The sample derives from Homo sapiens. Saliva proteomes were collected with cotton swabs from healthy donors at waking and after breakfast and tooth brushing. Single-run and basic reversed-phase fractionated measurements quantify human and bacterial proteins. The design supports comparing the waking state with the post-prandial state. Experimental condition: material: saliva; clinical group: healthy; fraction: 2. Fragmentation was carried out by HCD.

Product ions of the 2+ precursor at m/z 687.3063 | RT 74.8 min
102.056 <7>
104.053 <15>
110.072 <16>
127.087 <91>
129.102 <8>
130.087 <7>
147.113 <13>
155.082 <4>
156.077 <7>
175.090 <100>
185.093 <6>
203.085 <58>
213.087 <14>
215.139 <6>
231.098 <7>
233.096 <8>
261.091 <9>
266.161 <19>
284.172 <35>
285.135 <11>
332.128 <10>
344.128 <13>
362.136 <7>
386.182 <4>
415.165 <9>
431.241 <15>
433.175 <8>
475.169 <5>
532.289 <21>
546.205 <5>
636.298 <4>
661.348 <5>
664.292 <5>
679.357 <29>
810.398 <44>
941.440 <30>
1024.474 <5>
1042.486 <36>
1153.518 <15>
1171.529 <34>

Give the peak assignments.
147.113 (y1+) | 284.172 (y2+) | 431.241 (y3+) | 532.289 (y4+) | 679.357 (y5+) | 810.398 (y6+) | 941.440 (y7+) | 1042.486 (y8+) | 1171.529 (y9+) | 203.085 (b2+) | 332.128 (b3+) | 433.175 (b4+) | 129.102 (y1-H2O+) | 130.087 (y1-NH3+) | 266.161 (y2-H2O+) | 661.348 (y5-H2O+) | 1024.474 (y8-H2O+) | 1153.518 (y9-H2O+) | 415.165 (b4-H2O+) | 546.205 (b5-H2O+) | 175.090 (a2+) | 213.087 (internal ET-H2O) | 231.098 (internal ET) | 233.096 (internal TM) | 261.091 (internal ME) | 285.135 (internal FH) | 344.128 (internal MET-H2O) | 362.136 (internal MET) | 386.182 (internal TFH) | 102.056 (E immonium) | 104.053 (M immonium) | 110.072 (H immonium)

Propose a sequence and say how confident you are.
AMETMMFTFHK
Assignment confidence: 0.99

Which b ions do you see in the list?
b2, b3 and b4.